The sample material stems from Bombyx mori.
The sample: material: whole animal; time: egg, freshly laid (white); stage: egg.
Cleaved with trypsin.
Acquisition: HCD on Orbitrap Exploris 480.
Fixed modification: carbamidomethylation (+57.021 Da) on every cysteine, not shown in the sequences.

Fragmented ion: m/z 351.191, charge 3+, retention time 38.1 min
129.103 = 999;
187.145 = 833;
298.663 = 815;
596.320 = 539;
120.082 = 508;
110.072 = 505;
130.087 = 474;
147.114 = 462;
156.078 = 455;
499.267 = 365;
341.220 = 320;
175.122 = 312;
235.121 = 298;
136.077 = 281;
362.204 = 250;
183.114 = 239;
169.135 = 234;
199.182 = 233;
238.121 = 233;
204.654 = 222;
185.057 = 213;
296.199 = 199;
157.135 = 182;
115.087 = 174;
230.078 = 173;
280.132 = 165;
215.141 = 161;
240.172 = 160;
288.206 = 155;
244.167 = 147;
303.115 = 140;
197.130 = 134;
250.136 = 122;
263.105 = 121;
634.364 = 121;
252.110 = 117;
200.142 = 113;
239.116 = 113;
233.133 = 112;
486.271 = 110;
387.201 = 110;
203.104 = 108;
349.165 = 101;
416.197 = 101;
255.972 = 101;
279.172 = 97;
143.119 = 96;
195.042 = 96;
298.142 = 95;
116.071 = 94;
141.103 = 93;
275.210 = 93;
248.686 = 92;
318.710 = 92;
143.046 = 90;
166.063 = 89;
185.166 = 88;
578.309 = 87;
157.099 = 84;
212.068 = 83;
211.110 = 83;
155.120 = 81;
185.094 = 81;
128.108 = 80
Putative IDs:
1. DNLLPHNTK	confident
Modified residues: none; Bond coverage: 5 of 8; Measured neutral mass: 1050.551 Da; Stretches of unproven order: D1-N2, N7-T8
Explained peaks: y1-H2O = 129.10 | y5²⁺ = 298.66 | y5 = 596.32 | imm. H = 110.07 | y1-NH3 = 130.09 | y1 = 147.11 | y4 = 499.27 | NLL internal = 341.22 | y3 = 362.20 | b2 = 230.08 | y4²⁺ = 250.14 | PHN internal = 349.17 | y2-NH3²⁺ = 116.07 | y5-H2O = 578.31 | b2-H2O = 212.07